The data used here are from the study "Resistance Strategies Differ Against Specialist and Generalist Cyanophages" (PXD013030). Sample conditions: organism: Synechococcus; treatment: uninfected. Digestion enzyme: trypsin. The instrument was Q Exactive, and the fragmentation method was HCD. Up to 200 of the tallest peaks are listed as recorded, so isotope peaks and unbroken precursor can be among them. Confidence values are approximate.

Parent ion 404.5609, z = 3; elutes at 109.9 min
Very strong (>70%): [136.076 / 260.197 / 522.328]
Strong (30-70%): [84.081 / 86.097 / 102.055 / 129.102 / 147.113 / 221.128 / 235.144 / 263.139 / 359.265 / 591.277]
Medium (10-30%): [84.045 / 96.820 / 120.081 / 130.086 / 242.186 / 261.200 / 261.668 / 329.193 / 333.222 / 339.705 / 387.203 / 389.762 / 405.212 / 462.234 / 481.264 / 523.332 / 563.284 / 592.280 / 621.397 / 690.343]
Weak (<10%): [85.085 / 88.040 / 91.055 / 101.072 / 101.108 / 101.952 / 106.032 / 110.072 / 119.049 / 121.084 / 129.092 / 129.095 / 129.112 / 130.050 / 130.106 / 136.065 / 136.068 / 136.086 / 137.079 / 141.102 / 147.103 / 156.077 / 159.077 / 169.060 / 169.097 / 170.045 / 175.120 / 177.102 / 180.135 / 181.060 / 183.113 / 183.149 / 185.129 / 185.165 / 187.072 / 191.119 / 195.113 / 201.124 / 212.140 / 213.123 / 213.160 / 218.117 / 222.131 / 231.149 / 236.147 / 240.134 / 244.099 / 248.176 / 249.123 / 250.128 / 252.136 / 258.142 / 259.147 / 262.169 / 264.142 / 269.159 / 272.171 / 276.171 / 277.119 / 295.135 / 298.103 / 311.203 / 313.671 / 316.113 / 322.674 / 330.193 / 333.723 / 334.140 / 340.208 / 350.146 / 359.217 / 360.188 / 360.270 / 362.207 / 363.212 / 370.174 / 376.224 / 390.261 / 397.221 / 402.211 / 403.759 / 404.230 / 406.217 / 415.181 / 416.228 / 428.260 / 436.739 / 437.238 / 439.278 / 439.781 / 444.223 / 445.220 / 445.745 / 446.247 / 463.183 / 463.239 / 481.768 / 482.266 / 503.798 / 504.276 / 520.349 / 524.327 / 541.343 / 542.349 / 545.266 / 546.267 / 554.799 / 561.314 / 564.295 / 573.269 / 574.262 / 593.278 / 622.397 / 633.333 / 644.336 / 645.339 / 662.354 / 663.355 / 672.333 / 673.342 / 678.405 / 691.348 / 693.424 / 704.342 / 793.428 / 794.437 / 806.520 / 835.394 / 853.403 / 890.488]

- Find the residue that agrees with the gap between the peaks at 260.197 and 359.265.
  Delta = 99.068; match: valine (V) (residue mass 99.068).

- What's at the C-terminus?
  Lysine (K).

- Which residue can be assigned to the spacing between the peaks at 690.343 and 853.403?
  With a residue mass of 163.063, tyrosine (Y) matches the gap of 163.060.

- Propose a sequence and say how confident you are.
  KFEGEVYVLK
How sure: very high, 99%

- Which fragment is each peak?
  imm(E-H2O) (84.045), imm(K-NH3) (84.081), imm(K-NH3) isotope (85.085), imm(L/I) (86.097), a1 (101.108), imm(E) (102.055), imm(F) (120.081), imm(F) isotope (121.084), y1-H2O (129.102), y1-NH3 (130.086), imm(Y) (136.076), imm(Y) isotope (137.079), y1 (147.113), internal EG-CO (159.077), internal EG-H2O (169.060), y3 2+ (180.135), internal VL-CO (185.165), internal EG (187.072), internal VL (213.160), internal VY-CO (235.144), internal VY-CO isotope (236.147), y2-H2O (242.186), a2 (248.176), internal FE-CO (249.123), internal FE-CO isotope (250.128), y2 (260.197), y2 isotope (261.200), y4 2+ (261.668), y4 2+ isotope (262.169), internal VY (263.139), internal VY isotope (264.142), b2 (276.171), internal FE (277.119), internal EGE-H2O (298.103), y5 2+ (311.203), internal EGE (316.113), internal FEG (334.140), y3 (359.265), y3 isotope (360.270), internal VYV (362.207), internal VYV isotope (363.212), internal YVL (376.224), b3-H2O (387.203), internal EGEV (415.181), b4-H2O (444.223), b4 (462.234), internal FEGE (463.183), b4 isotope (463.239), y4 (522.328), y4 isotope (523.332), a5 (563.284), b5-H2O (573.269), b5 (591.277), b5 isotope (592.280), b5 2nd isotope (593.278), y5 (621.397), y5 isotope (622.397), a6 (662.354), a6 isotope (663.355), b6-H2O (672.333), b6-H2O isotope (673.342), b6 (690.343), b6 isotope (691.348), b7-H2O (835.394), b7 (853.403)

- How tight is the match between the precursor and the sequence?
  Theoretical m/z = 404.5605, thus error = +0.9 ppm.

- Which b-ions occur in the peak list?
  b2, b4, b5, b6 and b7.

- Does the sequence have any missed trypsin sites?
  The count is 1, after K1.